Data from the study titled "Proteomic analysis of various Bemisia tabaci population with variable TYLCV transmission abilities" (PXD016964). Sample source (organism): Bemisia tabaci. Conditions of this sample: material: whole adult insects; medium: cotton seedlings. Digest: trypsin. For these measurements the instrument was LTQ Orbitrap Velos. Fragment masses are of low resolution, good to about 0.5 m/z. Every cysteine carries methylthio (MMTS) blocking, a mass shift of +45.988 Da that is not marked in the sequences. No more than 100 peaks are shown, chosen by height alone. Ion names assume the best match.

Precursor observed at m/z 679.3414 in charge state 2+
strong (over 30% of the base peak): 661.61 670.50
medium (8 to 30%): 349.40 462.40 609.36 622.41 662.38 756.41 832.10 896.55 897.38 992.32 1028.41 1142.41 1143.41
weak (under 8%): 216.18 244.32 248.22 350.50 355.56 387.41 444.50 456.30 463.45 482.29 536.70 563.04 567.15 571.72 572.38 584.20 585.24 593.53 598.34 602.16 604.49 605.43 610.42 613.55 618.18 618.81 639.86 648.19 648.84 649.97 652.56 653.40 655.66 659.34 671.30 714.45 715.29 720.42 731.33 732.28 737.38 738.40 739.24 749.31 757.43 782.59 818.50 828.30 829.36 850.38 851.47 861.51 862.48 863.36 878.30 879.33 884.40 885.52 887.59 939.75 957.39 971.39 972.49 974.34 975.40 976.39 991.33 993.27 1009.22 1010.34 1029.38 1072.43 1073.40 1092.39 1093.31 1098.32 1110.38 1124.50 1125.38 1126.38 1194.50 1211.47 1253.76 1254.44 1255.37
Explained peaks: 670.50 = precursor-H2O^2; 896.55 = b8; 1142.41 = y10; 349.40 = y3; 1028.41 = y9; 609.36 = y5; 756.41 = y6; 1143.41 = y10 13C; 992.32 = b9-NH3; 897.38 = b8 13C; 462.40 = y4; 622.41 = y11^2; 1029.38 = y9 13C; 884.40 = y7; 971.39 = y8; 991.33 = b9-H2O; 757.43 = y6 13C; 879.33 = b8-NH3; 993.27 = b9-NH3 13C; 216.18 = b2; 885.52 = y7 13C; 610.42 = y5 13C; 248.22 = y2; 732.28 = b7-NH3; 878.30 = b8-H2O; 602.16 = b6; 972.49 = y8 13C; 463.45 = y4 13C; 350.50 = y3 13C
Peptide call: NTNGSQFFITTK - 0.99
Molecular formula: C60H92N16O20 | Calculated mass: 1356.6674 Da | Mass error: +0.6 ppm | Intensity explained: 61% | From protein: Peptidyl-prolyl cis-trans isomerase (A0A1L4AAU8) | Neutral mass: 1356.668 Da | Order taken from the database: T11-K12